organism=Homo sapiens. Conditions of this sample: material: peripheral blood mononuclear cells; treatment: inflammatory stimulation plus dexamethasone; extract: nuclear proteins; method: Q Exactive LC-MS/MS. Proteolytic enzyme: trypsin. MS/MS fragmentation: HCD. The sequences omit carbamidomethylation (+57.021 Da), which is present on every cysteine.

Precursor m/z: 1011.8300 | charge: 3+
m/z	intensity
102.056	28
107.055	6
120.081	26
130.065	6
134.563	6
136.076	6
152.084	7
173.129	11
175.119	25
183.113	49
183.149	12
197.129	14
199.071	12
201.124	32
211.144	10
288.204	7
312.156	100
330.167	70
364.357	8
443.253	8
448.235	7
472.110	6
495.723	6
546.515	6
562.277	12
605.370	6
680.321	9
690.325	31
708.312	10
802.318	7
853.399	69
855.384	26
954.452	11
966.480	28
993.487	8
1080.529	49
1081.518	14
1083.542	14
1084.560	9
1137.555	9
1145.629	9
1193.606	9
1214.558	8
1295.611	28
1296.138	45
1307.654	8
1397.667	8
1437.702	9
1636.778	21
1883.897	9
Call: LSEIPIEACHFVSLEN[Deamidated]LNLYQNCIR [very likely]
PTMs: deamidation on N16 | Elemental formula: C133H209N35O42S2 | Theoretical neutral mass: 3032.4736 Da | Mass error: -1.8 ppm | Matched intensity: 66% | Protein's organism: Homo sapiens
Peak assignments: b3-H2O at 312.156; b3 at 330.167; y6 at 853.399; b2-H2O at 183.113; y8 at 1080.529; y21^2 at 1296.138; b2 at 201.124; y7 at 966.480; immonium E at 102.056; immonium F at 120.081; y1 at 175.119; int(IP-CO) at 183.149; y4 at 562.277; a2 at 173.129; int(IP) at 211.144; int(PIEACH) at 708.312; y9 at 1193.606; b4 at 443.253; y3 at 448.235; y2 at 288.204; immonium Y at 136.076